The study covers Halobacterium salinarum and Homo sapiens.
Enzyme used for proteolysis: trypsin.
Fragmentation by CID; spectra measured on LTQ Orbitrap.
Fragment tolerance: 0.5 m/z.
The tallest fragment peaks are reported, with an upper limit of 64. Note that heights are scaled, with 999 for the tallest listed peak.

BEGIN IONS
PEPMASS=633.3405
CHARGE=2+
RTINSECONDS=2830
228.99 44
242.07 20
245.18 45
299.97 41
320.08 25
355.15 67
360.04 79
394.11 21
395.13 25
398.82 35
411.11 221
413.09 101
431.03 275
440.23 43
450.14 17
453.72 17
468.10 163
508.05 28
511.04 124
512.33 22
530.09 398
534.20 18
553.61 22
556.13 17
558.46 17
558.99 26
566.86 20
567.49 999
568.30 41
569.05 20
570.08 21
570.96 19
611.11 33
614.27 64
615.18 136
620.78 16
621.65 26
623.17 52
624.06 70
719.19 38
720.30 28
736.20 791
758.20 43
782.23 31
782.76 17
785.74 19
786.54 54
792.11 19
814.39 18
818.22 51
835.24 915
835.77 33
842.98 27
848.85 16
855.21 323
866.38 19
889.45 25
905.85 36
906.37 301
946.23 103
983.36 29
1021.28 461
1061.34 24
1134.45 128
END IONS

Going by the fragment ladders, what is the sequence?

Precursor m/z 633.3405, charge 2+, neutral mass 1264.666 Da.

y series (read from the C-terminus; start 19.018, water plus a proton):
y2 245.18: +226.16 = a gap that may be E + P, or L/I + L/I (this step gives no order)
y3 360.04: +114.86 = D
y4 431.03: +70.99 = A
y5 530.09: +99.06 = V
y7 758.20: +228.11 = a gap that may be D + L/I, or E + V, or M + P, or N + N (this step gives no order)
y8 855.21: +97.01 = P
y9 983.36: +128.15 = K/Q
Last y -> MH+ (whole peptide): 282.31 = a gap that this step does not resolve

b ions, from the N-terminus, starting at a proton (1.007):
b ion 411.11: +410.10 = a gap that this step does not resolve
b ion 508.05: +96.94 = P
b ion 623.17: +115.12 = D
b ion 736.20: +113.03 = L/I
b ion 835.24: +99.04 = V
b ion 906.37: +71.13 = A
b ion 1021.28: +114.91 = D
b ion 1134.45: +113.17 = L/I
Step from the final b ion to the whole peptide (MH+ - H2O): 113.21 = L/I

So far the sequence reads [gap 282.31](K/Q)PDLVADLL, with masses in place of the unread parts. L is written for L/I.

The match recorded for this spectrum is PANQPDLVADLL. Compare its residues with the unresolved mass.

282.31: PAN, 282.133 by calculation
Its calculated mass is 1264.666 Da, and the precursor gives 1264.666.

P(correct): 0.99
What each peak is: 245.18 [y2]; 360.04 [y3]; 394.11 [b4-NH3]; 411.11 [b4]; 413.09 [y4-H2O]; 431.03 [y4]; 508.05 [b5]; 530.09 [y5]; 623.17 [b6]; 719.19 [b7-NH3]; 736.20 [b7]; 758.20 [y7]; 818.22 [b8-NH3]; 835.24 [b8]; 855.21 [y8]; 906.37 [b9]; 983.36 [y9]; 1021.28 [b10]; 1134.45 [b11]